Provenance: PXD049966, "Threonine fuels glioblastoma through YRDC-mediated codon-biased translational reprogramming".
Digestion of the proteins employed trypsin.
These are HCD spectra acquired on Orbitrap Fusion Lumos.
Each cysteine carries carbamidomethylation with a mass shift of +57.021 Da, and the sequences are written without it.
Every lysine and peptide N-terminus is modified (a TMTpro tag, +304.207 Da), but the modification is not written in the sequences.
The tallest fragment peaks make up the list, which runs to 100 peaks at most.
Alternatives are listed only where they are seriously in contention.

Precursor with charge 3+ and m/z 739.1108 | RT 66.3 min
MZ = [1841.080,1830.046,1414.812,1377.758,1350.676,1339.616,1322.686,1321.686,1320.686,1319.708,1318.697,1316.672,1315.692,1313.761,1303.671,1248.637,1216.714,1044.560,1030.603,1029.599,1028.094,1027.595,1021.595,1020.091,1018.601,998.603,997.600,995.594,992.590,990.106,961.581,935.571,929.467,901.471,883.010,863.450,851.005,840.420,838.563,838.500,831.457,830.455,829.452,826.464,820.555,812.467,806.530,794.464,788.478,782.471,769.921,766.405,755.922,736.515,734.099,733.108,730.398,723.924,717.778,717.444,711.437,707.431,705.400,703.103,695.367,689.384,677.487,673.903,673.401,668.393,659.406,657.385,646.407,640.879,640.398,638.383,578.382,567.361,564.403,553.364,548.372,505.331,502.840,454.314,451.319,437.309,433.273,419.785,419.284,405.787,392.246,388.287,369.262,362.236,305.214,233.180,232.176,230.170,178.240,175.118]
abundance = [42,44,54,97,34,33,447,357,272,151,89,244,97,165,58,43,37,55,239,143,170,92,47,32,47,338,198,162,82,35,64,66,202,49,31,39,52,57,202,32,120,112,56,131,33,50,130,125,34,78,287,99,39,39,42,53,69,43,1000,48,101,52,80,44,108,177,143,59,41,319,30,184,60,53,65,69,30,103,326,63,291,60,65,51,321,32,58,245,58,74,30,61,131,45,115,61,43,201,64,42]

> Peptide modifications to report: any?
Yes (oxidation on M6).

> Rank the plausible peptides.
  KTPPTM(ox)EEILK, 0.99

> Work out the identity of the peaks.
305.214: tag ion
369.262: b1++
419.785: b2++
451.319: y1
564.403: y2
567.361: b5++
640.879: b6++
657.385: y9-CH4SO++
677.487: y3
689.384: y9++
705.400: b7++
717.778: p-CH4SO+++
733.108: p-H2O+++
769.921: b8++
806.530: y4
820.555: b2-H2O
826.464: b9++
838.563: b2
883.010: b10++
935.571: y5
1216.714: y8-CH4SO
1313.761: y9-CH4SO
1377.758: y9
1414.812: y10-CH4SO
Probably mixed in: QFDAYPK, 2+, precursor 738.92. Ions: y2 548.372, b3 695.367, y3 711.437, b4 766.405, y4 782.471, b5 929.467